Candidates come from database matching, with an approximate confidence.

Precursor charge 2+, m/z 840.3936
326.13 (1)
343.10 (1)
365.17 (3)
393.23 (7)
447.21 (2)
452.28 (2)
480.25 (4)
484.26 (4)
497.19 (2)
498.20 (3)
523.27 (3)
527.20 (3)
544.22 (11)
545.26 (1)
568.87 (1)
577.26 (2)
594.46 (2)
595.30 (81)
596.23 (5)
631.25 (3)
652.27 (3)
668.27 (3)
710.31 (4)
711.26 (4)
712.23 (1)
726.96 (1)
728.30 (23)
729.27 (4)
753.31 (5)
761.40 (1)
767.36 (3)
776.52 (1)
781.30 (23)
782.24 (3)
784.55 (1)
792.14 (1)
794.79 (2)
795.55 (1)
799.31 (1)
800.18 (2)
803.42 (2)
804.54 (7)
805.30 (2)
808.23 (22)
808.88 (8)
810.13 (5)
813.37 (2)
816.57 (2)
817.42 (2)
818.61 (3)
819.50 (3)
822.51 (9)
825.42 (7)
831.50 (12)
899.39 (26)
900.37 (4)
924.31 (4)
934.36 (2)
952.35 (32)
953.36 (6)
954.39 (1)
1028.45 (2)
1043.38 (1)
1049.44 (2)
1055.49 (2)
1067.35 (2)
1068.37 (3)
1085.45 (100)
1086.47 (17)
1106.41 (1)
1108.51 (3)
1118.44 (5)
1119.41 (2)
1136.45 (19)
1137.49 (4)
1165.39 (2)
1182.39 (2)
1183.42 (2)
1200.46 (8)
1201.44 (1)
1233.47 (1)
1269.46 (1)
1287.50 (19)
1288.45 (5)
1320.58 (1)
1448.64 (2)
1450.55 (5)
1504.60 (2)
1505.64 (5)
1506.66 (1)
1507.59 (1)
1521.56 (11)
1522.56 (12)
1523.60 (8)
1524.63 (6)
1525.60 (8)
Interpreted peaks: a1 (365.17); b1 (393.23); y4 (447.21); b2 (480.25); y5-NH3 (527.20); y5 (544.22); y5 isotope (545.26); b3-H2O (577.26); b3 (595.30); b3 isotope (596.23); y6 (631.25); b4 (652.27); y7-H2O (710.31); y7 (728.30); y7 isotope (729.27); a5 (753.31); b5 (781.30); b5 isotope (782.24); y8-NH3 (825.42); precursor-H2O^2 (831.50); y9 (899.39); y9 isotope (900.37); b7 (952.35); b7 isotope (953.36); y10 (1028.45); b8 (1049.44); y11-H2O (1067.35); y11-NH3 (1068.37); y11 (1085.45); y11 isotope (1086.47); a9 (1108.51); b9-H2O (1118.44); b9 (1136.45); b9 isotope (1137.49); y12-H2O (1182.39); y12 (1200.46); y12 isotope (1201.44); b10 (1233.47); y13 (1287.50); y13 isotope (1288.45); b11 (1320.58); b12 (1448.64); b13 (1505.64); b13 isotope (1506.66)
ID: (+229.16)-YSDGEGNPSPSQGR
Estimated probability: 99%
Alternative assignments: none close
PTMs: a TMT 6/10/11-plex tag on the N-terminus; Molecular formula: C66[13C]4H107N20[15N]O27; Calculated monoisotopic mass: 1678.7750 Da; Error: -1.4 ppm; Cleavages seen: 12 of 13; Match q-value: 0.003; Taxon: Mus musculus; Precursor neutral mass: 1678.773 Da; Specificity: one end was not made by the enzyme; Order taken from the database: G6-N7

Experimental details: The origin of the sample is Mus musculus. The peptides result from digestion with trypsin. Mass spectrometer Orbitrap Fusion Lumos, fragmentation CID. Expect fragment mass errors of up to 0.5 m/z.